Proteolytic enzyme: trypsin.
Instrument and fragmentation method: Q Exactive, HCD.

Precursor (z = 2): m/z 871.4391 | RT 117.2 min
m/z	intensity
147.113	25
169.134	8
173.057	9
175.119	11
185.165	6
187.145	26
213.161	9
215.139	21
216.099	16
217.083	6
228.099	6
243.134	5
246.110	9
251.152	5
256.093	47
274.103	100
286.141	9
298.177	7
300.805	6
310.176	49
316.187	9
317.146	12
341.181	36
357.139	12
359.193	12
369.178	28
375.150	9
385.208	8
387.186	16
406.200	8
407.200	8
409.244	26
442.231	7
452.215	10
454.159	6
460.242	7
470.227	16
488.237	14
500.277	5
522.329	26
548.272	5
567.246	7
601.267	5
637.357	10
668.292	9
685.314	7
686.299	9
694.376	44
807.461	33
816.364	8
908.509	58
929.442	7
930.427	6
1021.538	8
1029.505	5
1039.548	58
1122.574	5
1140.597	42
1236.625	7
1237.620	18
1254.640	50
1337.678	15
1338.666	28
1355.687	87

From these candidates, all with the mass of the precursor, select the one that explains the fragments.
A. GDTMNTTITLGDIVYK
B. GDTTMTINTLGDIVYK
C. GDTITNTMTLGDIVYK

C, which is GDTITNTMTLGDIVYK. The counts of b and y ions that match are 10 for A, 11 for B and 16 for C.

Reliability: 0.99
Ions assigned: 147.11 y1, 173.06 b2, 185.17 internal IV-CO, 187.15 internal TI-CO, 213.16 internal IV, 215.14 internal TI, 216.10 internal TN, 217.08 internal DT, 246.11 a3, 256.09 b3-H2O, 274.10 b3, 286.14 internal LGD, 298.18 internal TIT-H2O, 310.18 y2, 316.19 internal TIT, 317.15 internal TNT, 359.19 a4, 369.18 b4-H2O, 385.21 internal GDIV, 387.19 b4, 409.24 y3, 460.24 a5, 470.23 b5-H2O, 488.24 b5, 522.33 y4, 637.36 y5, 685.31 b7-H2O, 686.30 b7-NH3, 694.38 y6, 807.46 y7, 908.51 y8, 1021.54 y9-H2O, 1039.55 y9, 1140.60 y10, 1236.63 y11-H2O, 1237.62 y11-NH3, 1254.64 y11, 1337.68 y12-H2O, 1338.67 y12-NH3, 1355.69 y12